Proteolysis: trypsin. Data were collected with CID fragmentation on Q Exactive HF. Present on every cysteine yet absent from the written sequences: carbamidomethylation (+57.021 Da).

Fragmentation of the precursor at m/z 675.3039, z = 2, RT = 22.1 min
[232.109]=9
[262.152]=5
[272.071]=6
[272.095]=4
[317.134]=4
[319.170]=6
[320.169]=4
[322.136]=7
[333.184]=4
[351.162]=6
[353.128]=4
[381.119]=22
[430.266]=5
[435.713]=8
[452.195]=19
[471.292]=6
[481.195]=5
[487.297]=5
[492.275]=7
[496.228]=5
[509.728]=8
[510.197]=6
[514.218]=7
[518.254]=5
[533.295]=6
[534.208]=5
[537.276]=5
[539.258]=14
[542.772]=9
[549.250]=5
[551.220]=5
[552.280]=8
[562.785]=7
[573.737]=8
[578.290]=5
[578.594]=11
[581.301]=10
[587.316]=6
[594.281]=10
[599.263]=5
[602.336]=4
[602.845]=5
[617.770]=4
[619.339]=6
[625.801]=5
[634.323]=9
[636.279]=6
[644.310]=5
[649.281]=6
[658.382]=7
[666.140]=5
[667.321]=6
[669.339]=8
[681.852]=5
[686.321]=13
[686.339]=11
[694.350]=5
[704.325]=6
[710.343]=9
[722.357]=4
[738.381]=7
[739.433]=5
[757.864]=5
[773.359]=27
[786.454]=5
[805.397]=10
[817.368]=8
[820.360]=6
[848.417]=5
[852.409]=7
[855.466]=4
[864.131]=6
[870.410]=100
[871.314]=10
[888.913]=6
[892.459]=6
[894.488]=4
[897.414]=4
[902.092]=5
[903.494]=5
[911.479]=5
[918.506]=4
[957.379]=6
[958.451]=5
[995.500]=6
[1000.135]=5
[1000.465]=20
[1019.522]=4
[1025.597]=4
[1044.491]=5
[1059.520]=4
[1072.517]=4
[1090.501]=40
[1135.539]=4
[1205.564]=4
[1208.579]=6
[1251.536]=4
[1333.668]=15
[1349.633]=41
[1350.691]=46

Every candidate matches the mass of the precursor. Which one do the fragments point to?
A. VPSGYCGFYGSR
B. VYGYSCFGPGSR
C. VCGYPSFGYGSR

C (VCGYPSFGYGSR). Match counts for b and y ions: 3 for A, 2 for B and 8 for C.

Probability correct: 99%
Assignments: 232.109 -> a2+ | 262.152 -> y2+ | 319.170 -> y3+ | 435.713 -> y8++ | 539.258 -> y5+ | 686.321 -> y6+ | 773.359 -> y7+ | 852.409 -> y8-H2O+ | 870.410 -> y8+ | 1090.501 -> y10+